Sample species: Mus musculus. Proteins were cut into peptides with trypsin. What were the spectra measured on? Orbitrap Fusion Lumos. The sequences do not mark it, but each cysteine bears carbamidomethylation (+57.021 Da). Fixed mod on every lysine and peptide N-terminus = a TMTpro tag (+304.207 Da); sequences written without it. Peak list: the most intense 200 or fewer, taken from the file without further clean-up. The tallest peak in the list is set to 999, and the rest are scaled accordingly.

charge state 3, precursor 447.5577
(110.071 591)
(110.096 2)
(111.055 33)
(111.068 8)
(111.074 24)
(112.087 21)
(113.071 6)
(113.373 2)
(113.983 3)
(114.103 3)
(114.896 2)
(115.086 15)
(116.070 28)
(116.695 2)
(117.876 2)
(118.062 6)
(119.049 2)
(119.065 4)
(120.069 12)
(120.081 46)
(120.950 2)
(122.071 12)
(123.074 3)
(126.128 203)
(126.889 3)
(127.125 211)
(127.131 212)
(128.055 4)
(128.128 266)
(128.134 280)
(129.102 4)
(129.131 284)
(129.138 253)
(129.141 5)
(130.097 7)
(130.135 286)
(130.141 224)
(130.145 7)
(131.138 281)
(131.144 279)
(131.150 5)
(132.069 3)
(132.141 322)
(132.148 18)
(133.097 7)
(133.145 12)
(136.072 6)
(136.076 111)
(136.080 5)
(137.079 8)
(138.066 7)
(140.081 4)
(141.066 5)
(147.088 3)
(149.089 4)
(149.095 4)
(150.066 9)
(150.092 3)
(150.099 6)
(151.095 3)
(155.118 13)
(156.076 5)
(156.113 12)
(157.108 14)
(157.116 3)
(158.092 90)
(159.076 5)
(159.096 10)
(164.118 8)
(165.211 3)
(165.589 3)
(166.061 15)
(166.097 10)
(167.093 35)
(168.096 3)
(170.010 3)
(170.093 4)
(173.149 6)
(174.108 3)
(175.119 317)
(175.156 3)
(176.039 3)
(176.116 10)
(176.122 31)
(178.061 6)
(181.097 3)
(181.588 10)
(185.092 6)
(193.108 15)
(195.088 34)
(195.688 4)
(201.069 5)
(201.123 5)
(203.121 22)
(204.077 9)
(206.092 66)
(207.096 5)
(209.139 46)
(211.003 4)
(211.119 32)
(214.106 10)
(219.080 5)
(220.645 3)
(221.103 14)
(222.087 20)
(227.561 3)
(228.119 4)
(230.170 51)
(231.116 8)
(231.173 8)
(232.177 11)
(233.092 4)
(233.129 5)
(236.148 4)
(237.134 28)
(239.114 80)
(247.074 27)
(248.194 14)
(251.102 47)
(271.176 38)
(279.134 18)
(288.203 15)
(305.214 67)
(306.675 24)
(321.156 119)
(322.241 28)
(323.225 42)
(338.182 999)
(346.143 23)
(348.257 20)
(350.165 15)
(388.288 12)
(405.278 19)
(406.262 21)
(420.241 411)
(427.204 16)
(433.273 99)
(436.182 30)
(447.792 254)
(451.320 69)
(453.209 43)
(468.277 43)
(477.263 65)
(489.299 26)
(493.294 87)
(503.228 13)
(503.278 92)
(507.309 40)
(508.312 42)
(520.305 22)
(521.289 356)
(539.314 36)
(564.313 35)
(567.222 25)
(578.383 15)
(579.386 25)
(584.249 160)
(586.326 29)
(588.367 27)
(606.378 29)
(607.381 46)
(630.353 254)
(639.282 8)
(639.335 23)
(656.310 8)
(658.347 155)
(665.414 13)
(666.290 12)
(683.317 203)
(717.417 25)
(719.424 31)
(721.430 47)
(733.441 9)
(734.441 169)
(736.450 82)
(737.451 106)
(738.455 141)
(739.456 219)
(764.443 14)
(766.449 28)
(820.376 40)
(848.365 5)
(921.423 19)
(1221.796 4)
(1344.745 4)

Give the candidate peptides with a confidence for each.
DTHVMDYR
Est. probability: 99%

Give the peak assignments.
110.071 Imm-H, 112.087 Imm-R-NH3, 126.128 reporter ion, 127.125 reporter ion, 127.131 reporter ion, 128.128 reporter ion, 128.134 reporter ion, 129.131 reporter ion, 129.138 reporter ion, 129.141 reporter ion, 130.135 reporter ion, 130.141 reporter ion, 130.145 reporter ion, 131.138 reporter ion, 131.144 reporter ion, 131.150 reporter ion, 132.141 reporter ion, 132.148 reporter ion, 133.145 reporter ion, 136.076 Imm-Y, 137.079 Imm-Y M+1, 157.108 y1-H2O, 158.092 y1-NH3, 159.096 y1-NH3 M+1, 175.119 y1, 203.121 internal VM-CO, 209.139 internal HV-CO, 211.119 internal TH-CO, 219.080 internal MD-CO, 221.103 internal TH-H2O, 231.116 internal VM, 237.134 internal HV, 239.114 internal TH, 247.074 internal MD, 305.214 cleaved tag, 321.156 y2-NH3, 338.182 y2, 346.143 internal VMD, 420.241 b1, 436.182 y3-NH3, 453.209 y3, 493.294 a2, 503.278 b2-H2O, 521.289 b2, 567.222 y4-NH3, 584.249 y4, 630.353 a3, 658.347 b3, 666.290 y5-NH3, 683.317 y5, 820.376 y6, 921.423 y7

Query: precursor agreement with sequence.
theoretical_mz=447.5578; error=-0.2 ppm.

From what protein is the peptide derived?
Proteasome activator complex subunit 2 (Psme2, P97372), residues 181 to 188.